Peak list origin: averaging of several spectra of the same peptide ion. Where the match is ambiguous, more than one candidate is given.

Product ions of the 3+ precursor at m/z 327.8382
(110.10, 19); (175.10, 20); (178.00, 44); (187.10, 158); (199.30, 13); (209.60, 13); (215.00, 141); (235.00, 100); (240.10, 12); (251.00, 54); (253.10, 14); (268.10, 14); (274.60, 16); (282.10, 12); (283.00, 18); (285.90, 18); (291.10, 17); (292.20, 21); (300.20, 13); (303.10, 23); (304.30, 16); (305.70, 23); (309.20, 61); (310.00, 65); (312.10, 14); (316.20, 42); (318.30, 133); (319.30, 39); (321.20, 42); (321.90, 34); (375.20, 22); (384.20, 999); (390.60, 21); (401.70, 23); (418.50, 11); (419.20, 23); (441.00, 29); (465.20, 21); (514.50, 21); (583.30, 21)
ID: DVAIDPHSK
Reliability: 95%
Alternative assignments: none found
Theoretical neutral mass: 980.4927 Da
Intensity explained: 60%
Backbone bonds with an ion: 3 of 8
From protein: Aconitate hydratase, mitochondrial (SPAC24C9.06c, O13966)
Position in protein: 561-569
Organism: Schizosaccharomyces pombe
Annotation:
187.10,a(2)
215.00,b(2)
235.00,y(4)++
292.20,y(5)++
384.20,y(7)++
583.30,y(5)

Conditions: The sample analysed here came from Schizosaccharomyces pombe. Fragmentation technique: CID. Fragments were measured at unit resolution, so match them within 0.5 m/z.